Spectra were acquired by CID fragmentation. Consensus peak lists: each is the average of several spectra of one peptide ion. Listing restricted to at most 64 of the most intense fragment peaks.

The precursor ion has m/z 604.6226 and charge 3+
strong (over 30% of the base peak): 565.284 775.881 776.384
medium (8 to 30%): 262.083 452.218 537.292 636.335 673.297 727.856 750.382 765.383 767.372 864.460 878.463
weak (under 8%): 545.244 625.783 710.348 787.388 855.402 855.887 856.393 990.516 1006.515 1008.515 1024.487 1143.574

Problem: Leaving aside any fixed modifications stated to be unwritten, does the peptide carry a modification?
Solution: Yes, this peptide has carbamidomethylation on C2.

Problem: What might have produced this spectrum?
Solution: TC[Carbamidomethyl]PYFHQLEAIYNR
Conf.: near certain

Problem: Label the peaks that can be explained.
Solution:
262.083 b2+
452.218 y3+
545.244 int(PYFH)
636.335 y5+
673.297 int(PYFHQ)
765.383 y6+
767.372 y12-NH3++
775.881 y12++
776.384 y12++ M+1
855.887 y13++
856.393 y13++ M+1
878.463 y7+
1006.515 y8+
1143.574 y9+

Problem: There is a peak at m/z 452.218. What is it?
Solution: m/z 452.218 represents y3+, namely the last 3 residues (YNR), charge 1+.

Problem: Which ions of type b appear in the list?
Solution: b2.